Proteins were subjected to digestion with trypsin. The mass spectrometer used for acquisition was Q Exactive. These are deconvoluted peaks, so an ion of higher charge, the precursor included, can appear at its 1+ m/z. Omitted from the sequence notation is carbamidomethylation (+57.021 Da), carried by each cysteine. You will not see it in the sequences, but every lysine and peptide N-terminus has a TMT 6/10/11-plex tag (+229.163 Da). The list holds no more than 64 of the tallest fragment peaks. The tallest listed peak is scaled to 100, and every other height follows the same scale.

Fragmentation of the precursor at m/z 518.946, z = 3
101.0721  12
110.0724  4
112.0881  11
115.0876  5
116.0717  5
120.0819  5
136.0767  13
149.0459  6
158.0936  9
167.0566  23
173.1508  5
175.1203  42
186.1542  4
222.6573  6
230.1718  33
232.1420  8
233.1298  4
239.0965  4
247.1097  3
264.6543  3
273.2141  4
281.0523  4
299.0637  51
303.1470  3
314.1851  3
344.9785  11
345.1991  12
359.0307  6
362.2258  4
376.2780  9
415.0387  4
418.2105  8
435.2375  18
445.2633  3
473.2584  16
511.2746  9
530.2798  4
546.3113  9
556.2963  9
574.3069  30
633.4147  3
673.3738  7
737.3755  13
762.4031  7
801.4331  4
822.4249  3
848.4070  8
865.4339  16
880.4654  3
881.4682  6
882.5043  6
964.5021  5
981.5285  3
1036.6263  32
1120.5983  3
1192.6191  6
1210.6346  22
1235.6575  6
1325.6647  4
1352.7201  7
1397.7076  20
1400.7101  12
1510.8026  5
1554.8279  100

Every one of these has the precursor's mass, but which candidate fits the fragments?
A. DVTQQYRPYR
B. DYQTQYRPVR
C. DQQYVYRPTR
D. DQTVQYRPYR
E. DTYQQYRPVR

Answer: D, DQTVQYRPYR.

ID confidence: very strong
Assignments: 101.0721 immonium Q, 112.0881 immonium R-NH3, 136.0767 immonium Y, 158.0936 y1-NH3, 175.1203 y1, 230.1718 cleaved tag, 345.1991 b1, 418.2105 y3-NH3, 435.2375 y3, 445.2633 a2, 473.2584 b2, 546.3113 a3, 556.2963 b3-H2O, 574.3069 b3, 673.3738 b4, 737.3755 y5-NH3, 801.4331 b5, 865.4339 y6-NH3, 964.5021 b6, 981.5285 y7, 1120.5983 b7, 1192.6191 y9-H2O, 1210.6346 y9, 1554.8279 precursor